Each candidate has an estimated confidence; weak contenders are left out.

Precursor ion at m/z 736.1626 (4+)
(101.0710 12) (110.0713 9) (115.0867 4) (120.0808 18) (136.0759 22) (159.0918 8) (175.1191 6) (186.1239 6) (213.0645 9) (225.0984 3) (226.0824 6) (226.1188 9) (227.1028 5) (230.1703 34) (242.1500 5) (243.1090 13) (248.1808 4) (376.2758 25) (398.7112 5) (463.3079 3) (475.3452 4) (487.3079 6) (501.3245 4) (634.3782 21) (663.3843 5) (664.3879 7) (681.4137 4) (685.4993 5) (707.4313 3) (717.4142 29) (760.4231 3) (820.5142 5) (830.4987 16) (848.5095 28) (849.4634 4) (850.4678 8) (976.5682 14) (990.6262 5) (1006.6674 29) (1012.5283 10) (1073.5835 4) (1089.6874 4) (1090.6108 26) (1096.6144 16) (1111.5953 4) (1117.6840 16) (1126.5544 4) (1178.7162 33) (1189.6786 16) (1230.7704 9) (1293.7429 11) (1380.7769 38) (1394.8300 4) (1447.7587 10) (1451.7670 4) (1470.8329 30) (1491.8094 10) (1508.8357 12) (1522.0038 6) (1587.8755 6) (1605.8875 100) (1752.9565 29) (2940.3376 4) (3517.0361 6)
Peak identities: 376.2758 = y1 | 475.3452 = y2 | 1006.6674 = y5 | 1178.7162 = y7 | 1293.7429 = y8 | 1380.7769 = y9 | 1508.8357 = y10 | 1605.8875 = y11 | 1752.9565 = y12 | 487.3079 = b3 | 634.3782 = b4 | 848.5095 = b6 | 976.5682 = b7 | 1090.6108 = b8 | 1189.6786 = b9 | 1491.8094 = y10-NH3 | 1587.8755 = y11-H2O | 717.4142 = b5-H2O | 830.4987 = b6-H2O | 1073.5835 = b8-NH3 | 820.5142 = a6 | 226.1188 = internal-PQ | 242.1500 = internal-IQ | 243.1090 = internal-QN | 101.0710 = imm Q | 120.0808 = imm F | 230.1703 = whole tag
Peptide call: (+229.16)-IGSFTIQNVFPQSDGDSSK(+229.16)VK(+229.16) 0.99
Formula: C123[13C]12H216N29[15N]3O40; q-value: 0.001; Protein match: Heat shock 70 kDa protein 4L (HSPA4L, O95757)

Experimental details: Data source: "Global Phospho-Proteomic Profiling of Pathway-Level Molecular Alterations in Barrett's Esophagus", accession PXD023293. Sample origin: Homo sapiens. The sample: material: esophageal biopsy; multiplexed: Barrett's esophagus, paired adjacent normal and non-Barrett's control biopsies. enzyme=trypsin. The spectra were recorded on Q Exactive HF-X. Charge deconvolution was applied to those fragments whose charge was readable.